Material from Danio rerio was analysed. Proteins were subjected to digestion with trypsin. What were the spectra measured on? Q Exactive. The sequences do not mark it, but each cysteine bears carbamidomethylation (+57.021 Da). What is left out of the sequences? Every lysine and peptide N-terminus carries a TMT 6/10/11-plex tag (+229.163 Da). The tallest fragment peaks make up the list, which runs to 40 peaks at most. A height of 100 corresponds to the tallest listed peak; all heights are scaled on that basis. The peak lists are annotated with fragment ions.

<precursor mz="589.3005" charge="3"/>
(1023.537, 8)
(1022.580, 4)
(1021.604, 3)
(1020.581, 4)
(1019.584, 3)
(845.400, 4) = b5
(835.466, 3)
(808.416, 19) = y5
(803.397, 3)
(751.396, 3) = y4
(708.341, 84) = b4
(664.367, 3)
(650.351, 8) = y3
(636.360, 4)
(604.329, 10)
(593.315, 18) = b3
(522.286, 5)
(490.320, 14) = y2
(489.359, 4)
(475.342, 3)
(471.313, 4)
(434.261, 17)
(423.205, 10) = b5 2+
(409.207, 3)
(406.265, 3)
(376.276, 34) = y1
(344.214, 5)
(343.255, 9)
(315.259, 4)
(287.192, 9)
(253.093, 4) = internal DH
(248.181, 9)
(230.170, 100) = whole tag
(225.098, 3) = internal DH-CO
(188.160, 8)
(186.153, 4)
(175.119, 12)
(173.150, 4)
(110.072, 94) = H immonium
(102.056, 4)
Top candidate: TFDDHLGTCNK
Confidence: 0.99
Modified residues: only the fixed ones
Formula: C70[13C]8H122N18[15N]2O24S
Bond coverage: 8 of 10
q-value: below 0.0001
Organism: Danio rerio
Observed mass: 1764.880 Da
Order not shown by the fragments: T1-D3